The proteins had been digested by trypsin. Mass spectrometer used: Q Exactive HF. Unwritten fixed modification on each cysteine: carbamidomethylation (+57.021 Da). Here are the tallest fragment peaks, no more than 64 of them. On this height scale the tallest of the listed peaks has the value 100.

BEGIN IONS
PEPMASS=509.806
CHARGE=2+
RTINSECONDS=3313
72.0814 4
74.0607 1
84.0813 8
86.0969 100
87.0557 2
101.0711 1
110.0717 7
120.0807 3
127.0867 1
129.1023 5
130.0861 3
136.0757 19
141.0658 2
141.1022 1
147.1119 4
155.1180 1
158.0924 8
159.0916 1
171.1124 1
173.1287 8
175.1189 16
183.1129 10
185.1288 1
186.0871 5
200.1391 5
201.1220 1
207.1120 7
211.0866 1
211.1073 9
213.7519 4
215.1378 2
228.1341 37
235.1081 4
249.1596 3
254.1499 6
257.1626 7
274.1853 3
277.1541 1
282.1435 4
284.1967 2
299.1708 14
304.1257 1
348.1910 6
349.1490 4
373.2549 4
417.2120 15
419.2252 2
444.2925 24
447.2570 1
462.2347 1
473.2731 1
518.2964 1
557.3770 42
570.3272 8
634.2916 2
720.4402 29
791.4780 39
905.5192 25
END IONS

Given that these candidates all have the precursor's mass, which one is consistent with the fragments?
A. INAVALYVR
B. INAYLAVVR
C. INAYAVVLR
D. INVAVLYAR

B, which is INAYLAVVR. Count the b and y ions that match: 7 for A, 11 for B, 8 for C and 4 for D.

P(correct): 99%
Identified fragments:
72.0814 → Imm-V
86.0969 → Imm-L/I
87.0557 → Imm-N
136.0757 → Imm-Y
158.0924 → y1-NH3
171.1124 → int(AV)
175.1189 → y1
185.1288 → int(LA)
186.0871 → int(NA)
200.1391 → a2
207.1120 → int(AY-CO)
211.1073 → b2-NH3
228.1341 → b2
235.1081 → int(AY)
249.1596 → int(YL-CO)
257.1626 → y2-NH3
274.1853 → y2
277.1541 → int(YL)
282.1435 → b3-NH3
284.1967 → int(LAV)
299.1708 → b3
348.1910 → int(AYL)
349.1490 → int(NAY)
373.2549 → y3
419.2252 → int(AYLA)
444.2925 → y4
447.2570 → int(YLAV)
462.2347 → b4
557.3770 → y5
720.4402 → y6
791.4780 → y7
905.5192 → y8